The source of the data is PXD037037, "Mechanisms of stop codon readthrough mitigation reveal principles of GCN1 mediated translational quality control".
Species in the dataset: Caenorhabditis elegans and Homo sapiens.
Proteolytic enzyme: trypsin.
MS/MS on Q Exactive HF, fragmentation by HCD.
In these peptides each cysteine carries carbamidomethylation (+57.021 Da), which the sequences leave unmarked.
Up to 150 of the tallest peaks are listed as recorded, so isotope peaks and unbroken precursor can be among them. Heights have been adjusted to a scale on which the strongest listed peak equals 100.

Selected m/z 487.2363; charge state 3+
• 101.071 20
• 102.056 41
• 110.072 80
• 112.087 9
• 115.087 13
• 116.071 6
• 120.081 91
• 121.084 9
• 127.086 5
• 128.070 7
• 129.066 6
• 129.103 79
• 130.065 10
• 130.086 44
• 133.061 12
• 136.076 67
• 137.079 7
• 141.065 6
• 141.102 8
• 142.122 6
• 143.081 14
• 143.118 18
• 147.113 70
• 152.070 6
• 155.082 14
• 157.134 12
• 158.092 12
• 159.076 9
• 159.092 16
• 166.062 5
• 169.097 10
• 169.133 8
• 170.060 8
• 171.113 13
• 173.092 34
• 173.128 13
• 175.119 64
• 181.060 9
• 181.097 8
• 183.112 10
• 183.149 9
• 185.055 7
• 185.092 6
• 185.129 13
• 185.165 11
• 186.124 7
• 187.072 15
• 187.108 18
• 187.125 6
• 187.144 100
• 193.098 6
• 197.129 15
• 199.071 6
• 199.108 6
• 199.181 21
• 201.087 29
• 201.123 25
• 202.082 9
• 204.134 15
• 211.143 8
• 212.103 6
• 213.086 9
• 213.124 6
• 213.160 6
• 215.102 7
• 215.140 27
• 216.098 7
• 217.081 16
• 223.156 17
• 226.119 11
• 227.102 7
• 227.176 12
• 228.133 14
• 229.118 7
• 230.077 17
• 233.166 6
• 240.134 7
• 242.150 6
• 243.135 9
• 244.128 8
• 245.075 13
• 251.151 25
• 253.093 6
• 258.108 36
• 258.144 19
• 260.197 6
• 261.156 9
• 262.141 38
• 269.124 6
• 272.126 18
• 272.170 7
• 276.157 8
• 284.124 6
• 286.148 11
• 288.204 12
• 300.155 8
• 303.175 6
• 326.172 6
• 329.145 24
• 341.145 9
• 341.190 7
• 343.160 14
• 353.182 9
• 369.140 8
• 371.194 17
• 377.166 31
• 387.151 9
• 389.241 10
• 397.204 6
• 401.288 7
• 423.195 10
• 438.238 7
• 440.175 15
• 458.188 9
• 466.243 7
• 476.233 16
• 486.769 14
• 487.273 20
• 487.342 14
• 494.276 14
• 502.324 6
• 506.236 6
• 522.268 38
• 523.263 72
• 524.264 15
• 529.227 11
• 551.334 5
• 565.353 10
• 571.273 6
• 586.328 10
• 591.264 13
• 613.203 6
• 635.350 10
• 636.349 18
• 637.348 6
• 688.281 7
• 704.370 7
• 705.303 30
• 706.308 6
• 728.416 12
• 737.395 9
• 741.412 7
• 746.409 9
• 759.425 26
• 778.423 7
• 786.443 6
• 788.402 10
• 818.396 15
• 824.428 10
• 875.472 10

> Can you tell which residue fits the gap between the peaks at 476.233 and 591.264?
Gap of 115.031 observed, consistent with residue mass 115.027 for aspartate (D).

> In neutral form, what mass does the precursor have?
Mass (neutral) 1458.687 Da, computed as (m/z − 1.00728) × 3.

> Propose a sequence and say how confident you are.
AEAADALINDVDDK
ID confidence: 0.99

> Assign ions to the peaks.
129.103 y1-H2O, 147.113 y1, 130.086 y1-NH3, 102.056 imm. E, 262.141 y2, 258.108 AAD internal, 173.092 a2, 377.166 y3, 705.303 y6, 201.087 b2, 329.145 NDV internal, 272.126 b3, 371.194 ADAL internal, 476.233 y4, 818.396 y7, 440.175 b5-H2O, 343.160 b4, 591.264 y5, 529.227 b6, 458.188 b5, 737.395 b8-H2O, 387.151 EAAD internal, 300.155 DAL internal, 244.128 a3, 688.281 y6-NH3, 466.243 y8^2, 706.308 y6 iso1

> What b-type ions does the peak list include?
b2, b3, b4, b5 and b6.

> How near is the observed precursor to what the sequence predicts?
Theoretical m/z 487.2352; mass error +2.2 ppm.

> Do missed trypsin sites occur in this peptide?
No, none.